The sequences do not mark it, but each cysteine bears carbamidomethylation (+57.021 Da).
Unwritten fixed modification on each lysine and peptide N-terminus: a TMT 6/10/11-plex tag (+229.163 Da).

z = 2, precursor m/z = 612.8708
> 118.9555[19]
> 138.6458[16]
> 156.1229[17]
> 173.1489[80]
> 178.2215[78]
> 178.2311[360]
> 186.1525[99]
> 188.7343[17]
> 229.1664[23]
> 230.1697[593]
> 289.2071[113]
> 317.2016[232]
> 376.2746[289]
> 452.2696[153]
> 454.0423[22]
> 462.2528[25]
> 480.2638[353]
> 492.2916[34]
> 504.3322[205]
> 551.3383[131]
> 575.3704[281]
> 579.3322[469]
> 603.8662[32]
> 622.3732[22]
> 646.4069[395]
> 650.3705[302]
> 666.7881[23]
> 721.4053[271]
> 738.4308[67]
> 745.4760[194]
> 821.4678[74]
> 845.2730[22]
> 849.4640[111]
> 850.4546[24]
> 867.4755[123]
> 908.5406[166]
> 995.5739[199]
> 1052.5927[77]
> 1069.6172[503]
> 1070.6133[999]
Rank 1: SYVAAQK (prob. 0.99)
PTMs: only the fixed ones | Elemental formula: C50[13C]8H95N11[15N]2O15 | Monoisotopic mass: 1223.7280 Da | Share of listed intensity explained: 61% | Bonds covered: 6 of 6 | Protein's organism: Rattus norvegicus | Order not shown by the fragments: none
Ion assignments: whole tag at 230.1697, a1 at 289.2071, b1 at 317.2016, y1 at 376.2746, a2 at 452.2696, b2-H2O at 462.2528, b2 at 480.2638, y2 at 504.3322, a3 at 551.3383, y3 at 575.3704, b3 at 579.3322, prec-H2O++ at 603.8662, a4 at 622.3732, y4 at 646.4069, b4 at 650.3705, b5 at 721.4053, y5 at 745.4760, a6 at 821.4678, b6 at 849.4640, y6 at 908.5406

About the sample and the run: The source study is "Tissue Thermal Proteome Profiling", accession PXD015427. The sample is from Rattus norvegicus. For digestion, trypsin was used. Recorded with HCD fragmentation (instrument: Q Exactive).